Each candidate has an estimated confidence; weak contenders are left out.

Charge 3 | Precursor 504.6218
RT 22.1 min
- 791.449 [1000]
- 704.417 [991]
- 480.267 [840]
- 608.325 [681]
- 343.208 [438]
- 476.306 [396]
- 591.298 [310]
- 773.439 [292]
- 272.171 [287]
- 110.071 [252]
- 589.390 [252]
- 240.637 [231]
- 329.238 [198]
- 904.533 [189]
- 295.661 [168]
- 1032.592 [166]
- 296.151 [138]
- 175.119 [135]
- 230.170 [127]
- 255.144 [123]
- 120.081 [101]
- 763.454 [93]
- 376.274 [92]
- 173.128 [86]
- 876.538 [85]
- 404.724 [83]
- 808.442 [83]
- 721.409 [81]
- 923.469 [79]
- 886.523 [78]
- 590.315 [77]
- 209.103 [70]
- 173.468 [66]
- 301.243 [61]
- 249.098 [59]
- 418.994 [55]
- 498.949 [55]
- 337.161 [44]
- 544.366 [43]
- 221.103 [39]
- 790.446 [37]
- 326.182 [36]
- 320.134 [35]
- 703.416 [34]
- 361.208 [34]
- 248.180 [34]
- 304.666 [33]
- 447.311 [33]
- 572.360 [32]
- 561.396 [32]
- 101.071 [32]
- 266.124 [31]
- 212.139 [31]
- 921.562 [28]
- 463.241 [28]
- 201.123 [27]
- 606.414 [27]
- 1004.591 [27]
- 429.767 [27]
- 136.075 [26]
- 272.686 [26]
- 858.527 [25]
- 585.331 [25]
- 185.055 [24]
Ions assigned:
- b5, 791.449
- b4, 704.417
- y4, 480.267
- y5, 608.325
- y3, 343.208
- b2, 476.306
- y5-NH3, 591.298
- b5-H2O, 773.439
- y2, 272.171
- imm H, 110.071
- b3, 589.390
- y4^2+, 240.637
- b1, 329.238
- b6, 904.533
- b7, 1032.592
- y5-NH3^2+, 296.151
- y1, 175.119
- cleaved tag, 230.170
- y2-NH3, 255.144
- imm F, 120.081
- a5, 763.454
- int. SI-CO, 173.128
- a6, 876.538
- y7^2+, 404.724
- y7, 808.442
- y6, 721.409
- y8, 923.469
- b6-H2O, 886.523
- int. HA, 209.103
- a1, 301.243
- precursor-NH3^3+, 498.949
- int. QHA, 337.161
- y3-NH3, 326.182
- y6^2+, 361.208
- y5^2+, 304.666
- a3, 561.396
- imm Q, 101.071
- int. QH, 266.124
- y4-NH3, 463.241
- int. SI, 201.123
- a7, 1004.591
- b8^2+, 585.331
Best match: [+229.1629]-VFLDSIQHAPR (0.99)
Chemical formula: C66[13C]4H111N18[15N]O18
Calculated monoisotopic mass: 1510.8459 Da
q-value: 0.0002
Protein match: Zn(2)-C6 fungal-type domain-containing protein (CTHT_0050850, G0SD53)
Stretches of unproven order: none

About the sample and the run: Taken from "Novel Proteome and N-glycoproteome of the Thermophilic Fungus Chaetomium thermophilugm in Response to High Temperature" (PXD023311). Source organism: Thermochaetoides thermophila. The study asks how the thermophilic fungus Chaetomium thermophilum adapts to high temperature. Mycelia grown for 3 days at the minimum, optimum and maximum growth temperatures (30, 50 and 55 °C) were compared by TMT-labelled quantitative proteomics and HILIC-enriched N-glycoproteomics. The digesting enzyme was trypsin. Acquired on Q Exactive Plus with HCD.